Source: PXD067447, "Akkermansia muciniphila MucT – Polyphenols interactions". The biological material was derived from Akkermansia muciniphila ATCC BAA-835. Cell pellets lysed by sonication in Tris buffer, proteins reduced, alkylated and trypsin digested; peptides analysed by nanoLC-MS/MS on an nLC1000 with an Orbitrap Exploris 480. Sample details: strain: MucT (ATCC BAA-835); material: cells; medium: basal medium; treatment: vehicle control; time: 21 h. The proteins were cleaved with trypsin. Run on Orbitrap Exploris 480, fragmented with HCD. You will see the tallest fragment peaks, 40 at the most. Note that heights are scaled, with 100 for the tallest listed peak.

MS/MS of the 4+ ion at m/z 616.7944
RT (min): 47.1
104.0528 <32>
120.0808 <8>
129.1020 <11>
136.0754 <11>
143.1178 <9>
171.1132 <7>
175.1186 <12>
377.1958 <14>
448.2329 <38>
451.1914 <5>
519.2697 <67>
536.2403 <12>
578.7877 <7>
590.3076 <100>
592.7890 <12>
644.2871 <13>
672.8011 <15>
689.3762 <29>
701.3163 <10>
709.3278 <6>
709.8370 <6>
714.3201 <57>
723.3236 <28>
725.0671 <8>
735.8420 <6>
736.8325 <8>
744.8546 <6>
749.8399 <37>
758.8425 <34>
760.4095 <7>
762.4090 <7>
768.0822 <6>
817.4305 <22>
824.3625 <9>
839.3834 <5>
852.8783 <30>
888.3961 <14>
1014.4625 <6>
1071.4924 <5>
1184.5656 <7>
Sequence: MNSHFHFLGICGTAMGAVAAAMAR (0.99)
Elemental formula: C106H166N32O28S4; Mass error: +2.1 ppm; Intensity explained: 87%; Backbone bonds with an ion: 16 of 23; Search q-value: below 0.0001; From protein: UDP-N-acetylmuramate (Amuc_0681, B2UPY3); Position in protein: 1-24; Protein's organism: Akkermansia muciniphila; Residues whose order the peaks leave open: M1-F7, M22-A23
Matched peaks: 175.1186 (y1); 377.1958 (y3); 448.2329 (y4); 519.2697 (y5); 590.3076 (y6); 689.3762 (y7); 760.4095 (y8); 817.4305 (y9); 451.1914 (b7(2+)); 1014.4625 (b8); 1071.4924 (b9); 536.2403 (b9(2+)); 1184.5656 (b10); 592.7890 (b10(2+)); 644.2871 (b11(2+)); 672.8011 (b12(2+)); 723.3236 (b13(2+)); 758.8425 (b14(2+)); 824.3625 (b15(2+)); 852.8783 (b16(2+)); 888.3961 (b17(2+)); 714.3201 (b13-18(2+)); 749.8399 (b14-18(2+)); 143.1178 (int(LG-28)); 171.1132 (int(LG)); 104.0528 (immonium M); 120.0808 (immonium F)